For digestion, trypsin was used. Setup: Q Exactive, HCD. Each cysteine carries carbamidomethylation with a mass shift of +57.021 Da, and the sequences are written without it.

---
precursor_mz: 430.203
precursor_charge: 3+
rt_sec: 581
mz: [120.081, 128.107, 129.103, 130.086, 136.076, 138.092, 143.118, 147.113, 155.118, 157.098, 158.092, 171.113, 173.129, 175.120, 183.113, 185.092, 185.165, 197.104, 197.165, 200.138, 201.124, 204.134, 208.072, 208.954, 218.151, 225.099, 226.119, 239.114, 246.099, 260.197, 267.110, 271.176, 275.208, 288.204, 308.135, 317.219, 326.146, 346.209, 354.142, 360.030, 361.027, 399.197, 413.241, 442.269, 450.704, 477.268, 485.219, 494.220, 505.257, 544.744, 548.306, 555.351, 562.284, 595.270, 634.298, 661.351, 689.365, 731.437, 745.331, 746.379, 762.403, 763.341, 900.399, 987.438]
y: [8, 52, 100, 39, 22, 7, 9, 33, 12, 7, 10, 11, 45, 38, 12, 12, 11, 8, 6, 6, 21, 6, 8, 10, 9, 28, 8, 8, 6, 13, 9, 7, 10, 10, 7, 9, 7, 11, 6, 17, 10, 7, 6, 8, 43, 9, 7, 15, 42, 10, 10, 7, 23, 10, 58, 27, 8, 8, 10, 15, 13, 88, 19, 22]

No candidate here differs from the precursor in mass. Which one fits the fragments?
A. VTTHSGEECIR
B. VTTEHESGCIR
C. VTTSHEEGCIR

C

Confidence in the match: 0.99
Matched peaks:
m/z 158.09: y1-NH3
m/z 173.13: a2
m/z 175.12: y1
m/z 183.11: b2-H2O
m/z 197.10: internal SH-CO
m/z 201.12: b2
m/z 225.10: internal SH
m/z 239.11: internal HE-CO
m/z 267.11: internal HE
m/z 271.18: y2-NH3
m/z 288.20: y2
m/z 308.14: internal TSH-H2O
m/z 326.15: internal TSH
m/z 354.14: internal SHE
m/z 450.70: y7^2
m/z 485.22: y8-H2O^2
m/z 494.22: y8^2
m/z 505.26: y4
m/z 544.74: y9^2
m/z 595.27: y10^2
m/z 634.30: y5
m/z 745.33: y6-H2O
m/z 763.34: y6
m/z 900.40: y7
m/z 987.44: y8